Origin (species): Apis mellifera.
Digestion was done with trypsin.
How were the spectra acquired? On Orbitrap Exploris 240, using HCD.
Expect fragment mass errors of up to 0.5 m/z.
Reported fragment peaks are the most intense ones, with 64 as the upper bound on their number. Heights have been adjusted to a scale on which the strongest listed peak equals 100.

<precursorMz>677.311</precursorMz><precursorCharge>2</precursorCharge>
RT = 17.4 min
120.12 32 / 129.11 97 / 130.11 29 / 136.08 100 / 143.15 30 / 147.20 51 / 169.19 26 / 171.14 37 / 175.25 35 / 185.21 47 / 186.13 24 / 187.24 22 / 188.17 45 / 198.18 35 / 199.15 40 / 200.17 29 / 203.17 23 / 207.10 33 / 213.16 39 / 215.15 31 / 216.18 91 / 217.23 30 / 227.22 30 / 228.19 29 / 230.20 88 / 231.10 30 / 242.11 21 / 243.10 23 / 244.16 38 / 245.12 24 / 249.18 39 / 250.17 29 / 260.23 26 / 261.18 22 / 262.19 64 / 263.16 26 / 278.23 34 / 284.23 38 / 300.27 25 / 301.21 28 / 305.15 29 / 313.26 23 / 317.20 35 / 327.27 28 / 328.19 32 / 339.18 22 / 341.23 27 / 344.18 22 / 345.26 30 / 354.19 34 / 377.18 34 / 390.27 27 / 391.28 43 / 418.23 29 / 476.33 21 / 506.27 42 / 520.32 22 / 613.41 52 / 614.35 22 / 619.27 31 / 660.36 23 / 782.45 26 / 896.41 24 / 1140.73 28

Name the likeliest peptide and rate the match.
* NTEINYIEDDK (very high)

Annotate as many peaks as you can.
147.20 [y1], 262.19 [y2], 377.18 [y3], 506.27 [y4], 619.27 [y5], 782.45 [y6], 896.41 [y7], 216.18 [b2], 345.26 [b3], 129.11 [y1-H2O], 301.21 [y5-H2O^2], 198.18 [b2-H2O], 199.15 [b2-NH3], 327.27 [b3-H2O], 328.19 [b3-NH3], 188.17 [a2], 317.20 [a3], 136.08 [imm Y]

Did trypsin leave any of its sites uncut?
Zero.

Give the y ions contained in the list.
y1, y2, y3, y4, y5, y6 and y7.